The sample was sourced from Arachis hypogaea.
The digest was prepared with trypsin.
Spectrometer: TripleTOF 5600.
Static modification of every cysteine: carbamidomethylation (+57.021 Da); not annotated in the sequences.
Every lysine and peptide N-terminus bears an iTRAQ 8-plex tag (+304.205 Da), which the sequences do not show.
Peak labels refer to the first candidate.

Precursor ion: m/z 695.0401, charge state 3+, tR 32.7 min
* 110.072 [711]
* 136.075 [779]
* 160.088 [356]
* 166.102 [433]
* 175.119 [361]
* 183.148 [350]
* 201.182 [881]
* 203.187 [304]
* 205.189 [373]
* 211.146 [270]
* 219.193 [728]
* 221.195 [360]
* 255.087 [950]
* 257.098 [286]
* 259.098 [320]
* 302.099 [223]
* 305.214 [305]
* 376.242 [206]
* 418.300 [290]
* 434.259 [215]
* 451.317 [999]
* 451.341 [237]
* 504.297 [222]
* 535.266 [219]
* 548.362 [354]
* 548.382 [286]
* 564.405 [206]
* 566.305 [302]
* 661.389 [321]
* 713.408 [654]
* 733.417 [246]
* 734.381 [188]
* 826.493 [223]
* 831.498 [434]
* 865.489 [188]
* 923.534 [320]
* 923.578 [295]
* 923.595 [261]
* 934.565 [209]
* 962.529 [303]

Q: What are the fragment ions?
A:
ion	m/z
y1	451.32
imm(H)	110.07
b5	831.50
b3	661.39
cleaved tag	305.21
b6	962.53
b1	418.30
y2	564.41

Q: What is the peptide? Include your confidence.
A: LNEAVMHFGESIK
Match probability: 99%
Next best: none

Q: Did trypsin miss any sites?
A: Missed cleavages: none.